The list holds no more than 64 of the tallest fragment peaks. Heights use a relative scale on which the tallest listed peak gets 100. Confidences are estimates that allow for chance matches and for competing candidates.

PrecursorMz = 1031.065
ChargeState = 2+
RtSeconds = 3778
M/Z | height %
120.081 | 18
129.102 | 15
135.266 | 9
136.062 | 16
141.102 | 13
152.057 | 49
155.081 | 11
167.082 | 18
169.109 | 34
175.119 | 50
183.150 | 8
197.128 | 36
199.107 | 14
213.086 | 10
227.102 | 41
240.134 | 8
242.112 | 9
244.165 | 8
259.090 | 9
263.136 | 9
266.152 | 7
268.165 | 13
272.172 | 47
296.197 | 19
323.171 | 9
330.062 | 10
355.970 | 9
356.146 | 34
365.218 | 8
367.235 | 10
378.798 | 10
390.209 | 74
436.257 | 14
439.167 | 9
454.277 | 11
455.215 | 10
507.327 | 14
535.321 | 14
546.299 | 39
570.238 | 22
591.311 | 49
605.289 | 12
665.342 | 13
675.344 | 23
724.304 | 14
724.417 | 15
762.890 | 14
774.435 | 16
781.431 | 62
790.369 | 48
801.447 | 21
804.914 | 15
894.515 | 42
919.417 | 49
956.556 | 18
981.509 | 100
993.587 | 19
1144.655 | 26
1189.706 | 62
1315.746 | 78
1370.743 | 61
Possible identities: {"APAPVVLGS(ph)PVVLGPPVGQAR": "99%"}
Elemental formula: C91H154N25O27P
Calculated monoisotopic mass: 2060.1184 Da
Explained intensity: 29%
Bonds covered: 9 of 20
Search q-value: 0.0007
Source protein: Zinc finger protein 574 (ZNF574, Q6ZN55)
Taxon: Homo sapiens
Measured neutral mass: 2060.115 Da
Residues the ladder does not order: A1-A3, P4-V5, L7-S9, P10-V11, P15-A20
Peak identities: a2 at 141.102, y1 at 175.119, b3 at 240.134, int PAP at 266.152, int APV at 268.165, int PVV at 296.197, int PAPV at 365.218, int APVV at 367.235, b5 at 436.257, a6 at 507.327, b6 at 535.321, y7 at 724.417, y8 at 781.431, y9 at 894.515, y10 at 993.587, y12 at 1189.706, y14-H3PO4 at 1315.746

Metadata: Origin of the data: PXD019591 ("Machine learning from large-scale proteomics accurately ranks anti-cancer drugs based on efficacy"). Sample: Homo sapiens. Recorded for this sample: material: cancer cell line. Proteins were digested with trypsin. These spectra were measured on Q Exactive Plus.